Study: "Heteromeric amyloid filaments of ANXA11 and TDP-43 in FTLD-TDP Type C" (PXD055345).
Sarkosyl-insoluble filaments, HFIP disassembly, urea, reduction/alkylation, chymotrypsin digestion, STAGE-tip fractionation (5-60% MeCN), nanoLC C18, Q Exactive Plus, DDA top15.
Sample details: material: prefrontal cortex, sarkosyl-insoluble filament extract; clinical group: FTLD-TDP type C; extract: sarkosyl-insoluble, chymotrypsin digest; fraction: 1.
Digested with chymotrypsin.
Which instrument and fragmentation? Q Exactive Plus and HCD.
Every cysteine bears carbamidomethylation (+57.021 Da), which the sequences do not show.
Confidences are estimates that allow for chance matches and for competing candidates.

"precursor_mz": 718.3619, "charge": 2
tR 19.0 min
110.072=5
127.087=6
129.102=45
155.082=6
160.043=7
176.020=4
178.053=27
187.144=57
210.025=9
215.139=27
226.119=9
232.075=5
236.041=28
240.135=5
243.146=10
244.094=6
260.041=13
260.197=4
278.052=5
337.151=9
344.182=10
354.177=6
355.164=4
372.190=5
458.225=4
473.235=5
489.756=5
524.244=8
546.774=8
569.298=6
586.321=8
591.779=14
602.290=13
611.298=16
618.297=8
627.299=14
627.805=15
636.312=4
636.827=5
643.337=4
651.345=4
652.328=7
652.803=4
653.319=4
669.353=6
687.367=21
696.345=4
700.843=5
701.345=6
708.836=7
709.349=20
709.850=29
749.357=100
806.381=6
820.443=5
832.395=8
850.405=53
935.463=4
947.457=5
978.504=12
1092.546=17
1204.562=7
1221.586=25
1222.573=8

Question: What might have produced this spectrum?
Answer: TIENKTPQGREY
Chance of being right: 0.99

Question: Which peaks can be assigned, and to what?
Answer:
ion	m/z
y_6	749.36
a_2	187.14
y_7	850.41
precursor-NH3^2+	709.85
b_2	215.14
y_10	1221.59
b_6	687.37
y_9	1092.55
y_10^2+	611.30
y_10-H2O^2+	602.29
y_8	978.50
int. NK	243.15
b_3	344.18
int. PQ	226.12
y_9^2+	546.77
b_5	586.32
y_4	524.24
y_7-H2O	832.40
y_10-NH3	1204.56
b_6-H2O	669.35
int. ENK-H2O	354.18
b_5-NH3	569.30
int. EN	244.09
int. ENK	372.19
int. ENKT	473.24
y_8^2+	489.76
b_4	458.23

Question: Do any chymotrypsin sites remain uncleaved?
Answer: It has none.